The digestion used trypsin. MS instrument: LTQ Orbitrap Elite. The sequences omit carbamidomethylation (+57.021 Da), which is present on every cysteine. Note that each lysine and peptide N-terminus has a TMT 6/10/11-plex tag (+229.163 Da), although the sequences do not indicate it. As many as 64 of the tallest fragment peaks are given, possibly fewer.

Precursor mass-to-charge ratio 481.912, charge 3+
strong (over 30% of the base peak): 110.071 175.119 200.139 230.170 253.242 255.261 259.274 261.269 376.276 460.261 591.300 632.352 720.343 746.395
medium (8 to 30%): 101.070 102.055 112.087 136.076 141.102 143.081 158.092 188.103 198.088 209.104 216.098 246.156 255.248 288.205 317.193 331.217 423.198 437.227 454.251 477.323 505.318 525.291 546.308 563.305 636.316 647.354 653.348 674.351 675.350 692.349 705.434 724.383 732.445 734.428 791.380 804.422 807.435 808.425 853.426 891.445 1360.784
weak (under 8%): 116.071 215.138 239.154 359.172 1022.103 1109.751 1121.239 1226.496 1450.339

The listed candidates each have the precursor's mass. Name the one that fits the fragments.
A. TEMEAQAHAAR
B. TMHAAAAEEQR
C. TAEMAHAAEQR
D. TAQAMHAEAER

A = TEMEAQAHAAR.

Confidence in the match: almost certain, 99%
Peak assignments: immonium Q at 101.07; immonium E at 102.06; immonium H at 110.07; immonium R-NH3 at 112.09; y1-NH3 at 158.09; y1 at 175.12; intact tag at 230.17; y2 at 246.16; y3 at 317.19; b1 at 331.22; y4-NH3 at 437.23; y4 at 454.25; b2 at 460.26; y5 at 525.29; a3 at 563.31; b3 at 591.30; y6-NH3 at 636.32; y6 at 653.35; a4 at 692.35; b4 at 720.34; y7 at 724.38; b5 at 791.38; y8 at 853.43